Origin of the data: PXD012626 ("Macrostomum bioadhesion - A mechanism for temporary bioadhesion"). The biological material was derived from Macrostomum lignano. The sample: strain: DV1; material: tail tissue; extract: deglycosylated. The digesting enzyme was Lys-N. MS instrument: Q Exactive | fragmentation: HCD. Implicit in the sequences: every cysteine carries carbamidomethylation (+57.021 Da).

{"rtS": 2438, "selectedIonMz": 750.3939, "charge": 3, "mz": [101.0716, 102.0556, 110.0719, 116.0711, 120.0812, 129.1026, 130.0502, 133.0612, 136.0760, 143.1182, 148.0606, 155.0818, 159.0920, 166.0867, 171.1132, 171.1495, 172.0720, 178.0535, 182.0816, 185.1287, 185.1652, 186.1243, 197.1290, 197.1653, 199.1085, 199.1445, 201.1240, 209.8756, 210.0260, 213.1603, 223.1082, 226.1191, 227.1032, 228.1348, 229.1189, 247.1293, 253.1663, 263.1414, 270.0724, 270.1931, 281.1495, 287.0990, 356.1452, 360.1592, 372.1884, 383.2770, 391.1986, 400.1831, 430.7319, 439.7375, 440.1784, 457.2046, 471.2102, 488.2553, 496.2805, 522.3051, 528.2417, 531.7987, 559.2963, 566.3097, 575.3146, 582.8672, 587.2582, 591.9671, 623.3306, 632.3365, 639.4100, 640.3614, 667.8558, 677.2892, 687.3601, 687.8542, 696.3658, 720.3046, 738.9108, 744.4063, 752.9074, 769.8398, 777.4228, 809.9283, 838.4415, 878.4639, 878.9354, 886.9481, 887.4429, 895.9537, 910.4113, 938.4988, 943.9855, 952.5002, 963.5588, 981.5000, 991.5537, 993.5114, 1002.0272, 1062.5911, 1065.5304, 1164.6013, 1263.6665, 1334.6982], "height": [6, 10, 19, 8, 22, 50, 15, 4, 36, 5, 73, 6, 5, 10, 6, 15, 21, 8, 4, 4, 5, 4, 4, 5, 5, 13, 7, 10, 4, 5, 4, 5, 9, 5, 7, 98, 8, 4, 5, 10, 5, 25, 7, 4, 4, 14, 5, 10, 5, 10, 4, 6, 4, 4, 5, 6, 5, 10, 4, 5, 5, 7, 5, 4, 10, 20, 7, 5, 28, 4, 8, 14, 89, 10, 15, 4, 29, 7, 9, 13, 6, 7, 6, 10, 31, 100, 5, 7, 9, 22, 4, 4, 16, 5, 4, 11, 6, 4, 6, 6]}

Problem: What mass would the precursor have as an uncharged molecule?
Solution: Using (m/z − 1.00728) × 3, the mass is 2248.160 Da.

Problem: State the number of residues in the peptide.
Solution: A total of 21 residues.

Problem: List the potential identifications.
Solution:
#1 LRIPCHTIASNAGINGDLVVE	99%

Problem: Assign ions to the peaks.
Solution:
b17^2	895.9537
y2	247.1293
b13^2	696.3658
y1	148.0606
b17-NH3^2	887.4429
b14^2	752.9074
b12^2	667.8558
int(NGD)	287.0990
b18^2	952.5002
int(NG)	172.0720
b11^2	632.3365
imm(H)	110.0719
b8	991.5537
int(VV-CO)	171.1495
y1-H2O	130.0502
b3	383.2770
b13-NH3^2	687.8542
b15^2	809.9283
int(VV)	199.1445
b9	1062.5911
b2	270.1931
b5-NH3	623.3306
b7^2	439.7375
b9^2	531.7987
int(INGD)	400.1831
b17-H2O^2	886.9481
imm(E)	102.0556
b6	777.4228
b18-NH3^2	943.9855
b13-H2O^2	687.3601
b2-NH3	253.1663
y2-H2O	229.1189
b7	878.4639
b16^2	838.4415
b11	1263.6665
int(GI)	171.1132
b12	1334.6982
int(GI-CO)	143.1182
int(LV)	213.1603
b5	640.3614
b8^2	496.2805
int(LV-CO)	185.1652
b10^2	575.3146
b10-H2O^2	566.3097
b19-NH3^2	993.5114
b7-H2O^2	430.7319
int(IN)	228.1348
b19^2	1002.0272
a8	963.5588
int(IA)	185.1287
y19-H2O^2	981.5000